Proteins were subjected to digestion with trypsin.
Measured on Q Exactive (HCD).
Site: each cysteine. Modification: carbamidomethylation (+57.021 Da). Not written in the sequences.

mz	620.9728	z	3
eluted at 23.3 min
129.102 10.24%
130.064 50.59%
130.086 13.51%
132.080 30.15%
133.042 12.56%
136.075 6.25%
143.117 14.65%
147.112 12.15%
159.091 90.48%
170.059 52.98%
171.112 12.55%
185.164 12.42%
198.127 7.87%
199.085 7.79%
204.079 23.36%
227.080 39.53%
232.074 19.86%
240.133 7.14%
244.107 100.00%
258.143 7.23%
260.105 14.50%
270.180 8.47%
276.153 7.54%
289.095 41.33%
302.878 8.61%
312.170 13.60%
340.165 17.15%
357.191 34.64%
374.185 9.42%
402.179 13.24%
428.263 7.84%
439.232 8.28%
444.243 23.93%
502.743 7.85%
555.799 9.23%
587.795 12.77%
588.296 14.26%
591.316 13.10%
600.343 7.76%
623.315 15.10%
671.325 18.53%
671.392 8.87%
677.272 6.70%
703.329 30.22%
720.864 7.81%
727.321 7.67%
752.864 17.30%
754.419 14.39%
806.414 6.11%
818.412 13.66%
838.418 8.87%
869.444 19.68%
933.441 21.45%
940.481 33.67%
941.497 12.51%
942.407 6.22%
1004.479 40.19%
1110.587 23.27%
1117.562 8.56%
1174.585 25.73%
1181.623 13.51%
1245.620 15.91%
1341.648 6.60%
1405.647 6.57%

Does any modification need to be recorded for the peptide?
Yes, list oxidation on M11.

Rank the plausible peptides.
1) WGLVCAGLADM[+15.9949]ARPAEK	very high

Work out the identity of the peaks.
- b_2, 244.107
- immonium W, 159.091
- internal-CAG, 289.095
- y_9, 1004.479
- b_3, 357.191
- y_9-64, 940.481
- y_13^2, 703.329
- y_11, 1174.585
- y_4, 444.243
- internal-CA-28, 204.079
- y_11-64, 1110.587
- y_8, 933.441
- internal-CA, 232.074
- y_8-64, 869.444
- y_13-64^2, 671.325
- y_14^2, 752.864
- y_12, 1245.620
- y_12^2, 623.315
- internal-GL-28, 143.117
- internal-VC, 260.105
- y_7-64, 754.419
- y_11^2 M+1, 588.296
- y_7, 818.412
- y_1-17, 130.086
- y_12-64, 1181.623
- internal-CAGL, 402.179
- y_12-64^2, 591.316
- y_11^2, 587.795
- immonium C(cam), 133.042
- internal-GL, 171.112
- y_1, 147.112
- y_1-18, 129.102
- y_11-64^2, 555.799
- y_10, 1117.562
- internal-GLV, 270.180
- y_9^2, 502.743
- y_14-64^2, 720.864
- y_5, 600.343
- y_2, 276.153
- y_2-18, 258.143
- y_13-64, 1341.648
- y_13, 1405.647

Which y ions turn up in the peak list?
y1, y2, y4, y5, y7, y8, y9, y10, y11, y12, y13 and y14.

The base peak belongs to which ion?
m/z 244.107, ion b_2, the first 2 residues (WG), charge 1+.